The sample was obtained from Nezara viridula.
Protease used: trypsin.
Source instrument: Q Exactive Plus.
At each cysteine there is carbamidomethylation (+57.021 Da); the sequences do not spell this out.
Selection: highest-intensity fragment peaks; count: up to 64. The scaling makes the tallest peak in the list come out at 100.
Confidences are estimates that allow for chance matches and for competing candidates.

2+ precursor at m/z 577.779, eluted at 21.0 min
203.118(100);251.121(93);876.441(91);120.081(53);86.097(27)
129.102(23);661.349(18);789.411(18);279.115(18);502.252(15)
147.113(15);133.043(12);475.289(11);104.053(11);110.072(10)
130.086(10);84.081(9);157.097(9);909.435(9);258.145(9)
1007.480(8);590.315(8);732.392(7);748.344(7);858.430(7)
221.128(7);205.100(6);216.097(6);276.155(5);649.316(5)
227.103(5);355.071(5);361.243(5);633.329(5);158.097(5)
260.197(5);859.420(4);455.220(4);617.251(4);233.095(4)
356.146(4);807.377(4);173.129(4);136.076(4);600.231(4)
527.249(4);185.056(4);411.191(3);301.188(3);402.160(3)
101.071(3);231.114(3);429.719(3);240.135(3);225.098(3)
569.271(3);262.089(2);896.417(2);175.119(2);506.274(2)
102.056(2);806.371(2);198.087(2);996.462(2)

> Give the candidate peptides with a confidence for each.
  FMSGAADNTLK (0.99)

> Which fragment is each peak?
147.11 = y1+, 260.20 = y2+, 361.24 = y3+, 475.29 = y4+, 590.32 = y5+, 661.35 = y6+, 732.39 = y7+, 789.41 = y8+, 876.44 = y9+, 1007.48 = y10+, 279.12 = b2+, 129.10 = y1-H2O+, 130.09 = y1-NH3+, 858.43 = y9-H2O+, 859.42 = y9-NH3+, 429.72 = y9-H2O++, 251.12 = a2+, 569.27 = p-NH3++, 198.09 = int(NT-H2O), 216.10 = int(NT), 402.16 = int(ADNT), 84.08 = imm. K-NH3, 86.10 = imm. L/I, 104.05 = imm. M, 120.08 = imm. F